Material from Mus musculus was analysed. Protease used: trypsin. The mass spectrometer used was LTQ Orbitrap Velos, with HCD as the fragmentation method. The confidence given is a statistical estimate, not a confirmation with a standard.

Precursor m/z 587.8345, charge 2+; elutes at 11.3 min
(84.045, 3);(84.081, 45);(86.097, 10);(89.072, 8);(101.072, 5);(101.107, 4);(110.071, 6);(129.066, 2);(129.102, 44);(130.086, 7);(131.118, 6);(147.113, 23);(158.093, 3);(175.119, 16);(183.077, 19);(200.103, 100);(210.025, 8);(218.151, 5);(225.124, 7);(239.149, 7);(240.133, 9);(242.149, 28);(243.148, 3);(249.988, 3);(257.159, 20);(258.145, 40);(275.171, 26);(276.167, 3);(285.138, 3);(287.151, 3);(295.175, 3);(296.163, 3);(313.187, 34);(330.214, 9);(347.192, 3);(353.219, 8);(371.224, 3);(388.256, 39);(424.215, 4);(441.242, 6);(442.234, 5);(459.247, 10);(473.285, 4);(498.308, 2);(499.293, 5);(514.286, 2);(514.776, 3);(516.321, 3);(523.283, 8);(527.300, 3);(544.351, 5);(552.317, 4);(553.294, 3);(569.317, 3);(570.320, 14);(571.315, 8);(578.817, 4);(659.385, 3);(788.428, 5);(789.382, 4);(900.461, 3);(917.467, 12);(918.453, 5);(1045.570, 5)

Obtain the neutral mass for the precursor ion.
Neutral mass: 1173.654 Da; formula: (m/z − 1.00728) × 2.

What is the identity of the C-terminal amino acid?
K, that is, lysine.

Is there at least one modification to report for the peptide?
Yes. Mods: carbamidomethylation on C10.

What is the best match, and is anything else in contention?
GAALVSAVAC(cam)KK
Posterior probability: 98%
Lower-ranked matches: none

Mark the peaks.
- K-NH3 immonium, 84.08
- L/I immonium, 86.10
- a2, 101.07
- K immonium, 101.11
- b2, 129.07
- y1-H2O, 129.10
- y1-NH3, 130.09
- y1, 147.11
- b3, 200.10
- internal VSA-H2O, 240.13
- internal AVA, 242.15
- internal VSA, 258.15
- b4-H2O, 295.18
- b4, 313.19
- b6, 499.29
- b11^2, 514.78
- b7-H2O, 552.32
- b7, 570.32
- b10, 900.46

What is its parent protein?
Hexokinase-4 (Gck, P52792), residues 448 to 459.